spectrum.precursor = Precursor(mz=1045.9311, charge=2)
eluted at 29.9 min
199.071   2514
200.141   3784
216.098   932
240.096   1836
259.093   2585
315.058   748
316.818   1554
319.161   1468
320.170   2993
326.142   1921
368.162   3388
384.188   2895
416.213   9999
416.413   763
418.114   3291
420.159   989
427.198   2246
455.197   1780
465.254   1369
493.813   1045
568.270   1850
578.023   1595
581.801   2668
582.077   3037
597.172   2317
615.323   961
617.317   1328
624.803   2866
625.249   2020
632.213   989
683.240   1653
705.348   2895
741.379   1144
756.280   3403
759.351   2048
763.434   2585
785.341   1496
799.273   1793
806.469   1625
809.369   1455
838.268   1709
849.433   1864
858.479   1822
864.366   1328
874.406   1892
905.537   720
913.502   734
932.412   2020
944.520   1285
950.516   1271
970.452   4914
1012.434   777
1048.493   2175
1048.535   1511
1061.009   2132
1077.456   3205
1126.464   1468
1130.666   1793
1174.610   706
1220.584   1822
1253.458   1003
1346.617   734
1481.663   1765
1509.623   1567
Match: [-17.0265]-QQSQEDGDYSPNGSAQPGDK
Assignment confidence: 0.90
Alternatives: n/a
Formula: C84H123N25O38
Calculated monoisotopic mass: 2089.8461 Da
Error: +0.7 ppm
Intensity explained: 20%
Cleavages seen: 7 of 19
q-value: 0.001
Neutral mass: 2089.848 Da
Ion assignments: 240.096 b2 | 319.161 y3 | 416.213 y4 | 455.197 b4 | 756.280 b7 | 759.351 y8 | 970.452 y10

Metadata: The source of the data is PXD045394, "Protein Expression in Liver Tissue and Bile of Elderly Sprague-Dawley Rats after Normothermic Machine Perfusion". Sample species: Rattus norvegicus. Proteolytic enzyme: trypsin. The instrument was impact II.